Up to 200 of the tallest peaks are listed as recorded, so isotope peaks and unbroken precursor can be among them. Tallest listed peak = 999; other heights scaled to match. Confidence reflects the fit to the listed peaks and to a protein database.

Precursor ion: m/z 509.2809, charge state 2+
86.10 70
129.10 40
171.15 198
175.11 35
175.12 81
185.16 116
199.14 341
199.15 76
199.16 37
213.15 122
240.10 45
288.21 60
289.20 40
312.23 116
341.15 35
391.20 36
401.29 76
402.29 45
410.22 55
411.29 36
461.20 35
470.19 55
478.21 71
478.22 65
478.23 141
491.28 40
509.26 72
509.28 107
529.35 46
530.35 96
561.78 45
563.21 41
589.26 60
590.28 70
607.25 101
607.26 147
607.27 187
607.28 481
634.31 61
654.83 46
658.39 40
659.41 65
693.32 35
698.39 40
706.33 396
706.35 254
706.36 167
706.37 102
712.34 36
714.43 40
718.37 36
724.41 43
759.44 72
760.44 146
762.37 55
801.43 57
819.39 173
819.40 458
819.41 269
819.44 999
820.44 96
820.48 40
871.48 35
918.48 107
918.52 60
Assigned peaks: [(175.12, "y1 +R"), (391.20, "y3 +SE"), (478.22, "y4 +S"), (607.27, "y5 +E"), (706.33, "y6 +V"), (819.41, "y7 +L"), (410.22, "y7++"), (918.48, "y8 +V"), (199.14, "b2 +VV"), (312.23, "b3 +L"), (411.29, "b4 +V"), (461.20, "y4-NH3"), (589.26, "y5-H2O"), (171.15, "a2"), (509.28, "parent++"), (86.10, "Imm-L/I")]
Peptide: VVLVESSER
Confidence: secure, 99%
Elemental formula: C43H76N12O16
Bonds covered: 7 of 8
Source protein: Protoporphyrinogen oxidase (PPOX, P50336)
Protein's organism: Homo sapiens
Observed mass: 1016.547 Da

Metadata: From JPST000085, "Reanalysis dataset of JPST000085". Sample origin: Homo sapiens. Sample conditions: strain: 585A1 induced pluripotent stem cell line; material: cells. The digestion used trypsin. Data were collected on TripleTOF 5600.